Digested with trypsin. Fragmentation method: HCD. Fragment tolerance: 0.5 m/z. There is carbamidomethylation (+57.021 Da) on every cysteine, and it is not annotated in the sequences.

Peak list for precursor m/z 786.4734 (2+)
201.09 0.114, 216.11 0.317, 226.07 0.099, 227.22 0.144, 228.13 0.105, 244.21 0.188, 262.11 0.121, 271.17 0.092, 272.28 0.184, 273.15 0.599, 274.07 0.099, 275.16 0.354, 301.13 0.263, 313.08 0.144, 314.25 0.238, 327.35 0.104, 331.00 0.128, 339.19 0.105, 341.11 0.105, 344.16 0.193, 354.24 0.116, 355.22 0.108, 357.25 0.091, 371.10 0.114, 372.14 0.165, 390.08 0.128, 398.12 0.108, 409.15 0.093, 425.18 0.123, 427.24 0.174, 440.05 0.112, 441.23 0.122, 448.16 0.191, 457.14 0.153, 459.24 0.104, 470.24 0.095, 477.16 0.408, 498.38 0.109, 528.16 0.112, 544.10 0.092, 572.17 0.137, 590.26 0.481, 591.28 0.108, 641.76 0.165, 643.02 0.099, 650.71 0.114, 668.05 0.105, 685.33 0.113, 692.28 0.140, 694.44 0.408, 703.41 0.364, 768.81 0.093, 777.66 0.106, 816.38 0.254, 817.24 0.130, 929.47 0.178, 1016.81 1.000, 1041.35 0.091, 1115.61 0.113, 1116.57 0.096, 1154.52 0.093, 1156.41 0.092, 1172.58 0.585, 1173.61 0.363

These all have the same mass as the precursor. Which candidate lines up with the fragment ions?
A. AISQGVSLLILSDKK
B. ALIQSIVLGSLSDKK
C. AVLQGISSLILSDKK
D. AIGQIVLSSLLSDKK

Candidate A: AISQGVSLLILSDKK. b and y ions matched to peaks: 16 for A, 5 for B, 7 for C and 6 for D.

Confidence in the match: near certain, 99%
Assigned peaks:
| m/z | ion |
|---|---|
| 275.16 | y2 |
| 372.14 | a4 or y3-H2O |
| 390.08 | y3 |
| 440.05 | b5-NH3 |
| 457.14 | b5 |
| 477.16 | y4 |
| 528.16 | a6 |
| 590.26 | y5 |
| 591.28 | y5 13C |
| 685.33 | y6-H2O or y13-H2O(2+) |
| 694.44 | y13(2+) |
| 703.41 | y6 |
| 777.66 | precursor-H2O(2+) |
| 816.38 | y7 |
| 817.24 | y7 13C |
| 929.47 | y8 |
| 1115.61 | y10 |
| 1116.57 | y10 13C |
| 1172.58 | y11 |
| 1173.61 | y11 13C |